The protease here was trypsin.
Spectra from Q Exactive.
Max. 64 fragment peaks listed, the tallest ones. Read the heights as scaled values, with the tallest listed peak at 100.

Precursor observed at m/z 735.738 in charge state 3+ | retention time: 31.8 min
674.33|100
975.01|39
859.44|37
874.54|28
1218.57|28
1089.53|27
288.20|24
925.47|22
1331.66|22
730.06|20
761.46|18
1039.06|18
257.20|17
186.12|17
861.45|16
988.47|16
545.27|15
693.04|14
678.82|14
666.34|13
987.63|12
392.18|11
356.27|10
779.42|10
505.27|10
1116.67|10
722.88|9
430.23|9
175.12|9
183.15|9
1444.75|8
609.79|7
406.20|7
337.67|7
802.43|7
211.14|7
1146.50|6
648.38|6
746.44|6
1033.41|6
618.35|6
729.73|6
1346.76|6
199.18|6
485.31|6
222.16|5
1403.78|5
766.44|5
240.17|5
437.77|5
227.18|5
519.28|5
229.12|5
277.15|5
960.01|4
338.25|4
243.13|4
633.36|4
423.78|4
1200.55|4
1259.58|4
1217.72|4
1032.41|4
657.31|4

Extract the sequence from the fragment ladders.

Precursor m/z = 735.738, charge = 3+, neutral mass = 2204.192 Da.

Reading from the C-terminal end, the y series starts at water plus a proton (19.018):
y1 175.12: +156.10 = R
y2 288.20: +113.08 = L/I
y ion 674.33: +386.13 = a gap, not read here
y ion 802.43: +128.10 = K
y ion 859.44: +57.01 = G
y ion 1089.53: +230.09 = a gap (could be E + T, or M + V, in either order)
y ion 1218.57: +129.04 = E
y ion 1331.66: +113.09 = L/I
y ion 1444.75: +113.09 = L/I
From the end of the y ladder to the whole peptide (MH+): 760.45 = a gap, not read here

b fragments, read from the N-terminus, starting with one proton (1.007):
b2 257.20: +256.19 = possibly K + K
b3 356.27: +99.07 = V
b4 485.31: +129.04 = E
b5 648.38: +163.07 = Y
b6 761.46: +113.08 = L/I
b7 874.54: +113.08 = L/I
b8 987.63: +113.09 = L/I
b9 1116.67: +129.04 = E
b10 1217.72: +101.05 = T
b11 1346.76: +129.04 = E
b12 1403.78: +57.02 = G

These steps get as far as [gap 256.19]VEYLLLETEGK[gap 386.13]LR, leaving the gaps open. Leu and Ile weigh the same, so both are written L.

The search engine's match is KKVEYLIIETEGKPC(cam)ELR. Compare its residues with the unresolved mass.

- KK: calculated 256.190, observed 256.19
- PC(cam)E: calculated 386.126, observed 386.13
Total: 2204.187 Da calculated, 2204.192 Da from the precursor.

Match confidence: 99%
Peak labels: y1 = 175.12, y2 = 288.20, y5 = 674.33, y5++ = 337.67, y6 = 802.43, y7 = 859.44, y7++ = 430.23, y9 = 1089.53, y9++ = 545.27, y10 = 1218.57, y10++ = 609.79, y11 = 1331.66, y11++ = 666.34, y12 = 1444.75, y12++ = 722.88, y13++ = 779.42, y15++ = 925.47, y16++ = 975.01, y17++ = 1039.06, y17+++ = 693.04, b2 = 257.20, b3 = 356.27, b4 = 485.31, b5 = 648.38, b6 = 761.46, b7 = 874.54, b7++ = 437.77, b8 = 987.63, b9 = 1116.67, b10 = 1217.72, b11 = 1346.76, b12 = 1403.78, b13++ = 766.44, b2-NH3 = 240.17, b3-H2O = 338.25, precursor-H2O+++ = 729.73, precursor-NH3+++ = 730.06, internal GK = 186.12, internal LI-CO = 199.18, internal LI = 227.18, internal VE = 229.12, internal IE = 243.13, internal YL = 277.15, internal VEY = 392.18, internal EYL = 406.20, internal VEYL = 505.27, internal EYLI = 519.28